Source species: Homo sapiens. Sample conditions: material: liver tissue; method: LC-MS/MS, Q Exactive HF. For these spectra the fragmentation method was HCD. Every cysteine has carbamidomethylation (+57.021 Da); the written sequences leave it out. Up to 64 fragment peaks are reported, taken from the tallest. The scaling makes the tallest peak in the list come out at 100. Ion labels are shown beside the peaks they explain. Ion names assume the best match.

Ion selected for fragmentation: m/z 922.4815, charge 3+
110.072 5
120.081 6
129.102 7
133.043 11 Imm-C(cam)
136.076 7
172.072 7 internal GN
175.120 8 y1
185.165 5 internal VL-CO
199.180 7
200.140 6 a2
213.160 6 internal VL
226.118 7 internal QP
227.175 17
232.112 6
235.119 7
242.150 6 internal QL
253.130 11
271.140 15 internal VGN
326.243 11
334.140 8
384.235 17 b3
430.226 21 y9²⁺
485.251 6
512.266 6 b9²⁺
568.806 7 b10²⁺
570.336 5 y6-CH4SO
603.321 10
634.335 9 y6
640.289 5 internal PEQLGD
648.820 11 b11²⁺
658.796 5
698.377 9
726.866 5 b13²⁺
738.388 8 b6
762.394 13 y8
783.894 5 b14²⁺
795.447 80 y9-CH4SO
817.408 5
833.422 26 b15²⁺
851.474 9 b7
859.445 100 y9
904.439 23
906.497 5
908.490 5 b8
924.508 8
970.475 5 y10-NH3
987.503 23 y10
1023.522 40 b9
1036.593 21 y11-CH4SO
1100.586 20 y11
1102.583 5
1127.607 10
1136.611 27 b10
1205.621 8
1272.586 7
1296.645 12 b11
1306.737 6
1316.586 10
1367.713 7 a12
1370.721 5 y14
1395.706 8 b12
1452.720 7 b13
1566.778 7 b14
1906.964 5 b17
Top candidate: NLRPEQLGDICVGNVLQPGAGAIM(+15.99)AR - 99%
Formula: C116H197N37O37S2; Precursor mass error: +4.1 ppm; Order taken from the database: N1-R3, P4-Q6, G19-A20, G21-A25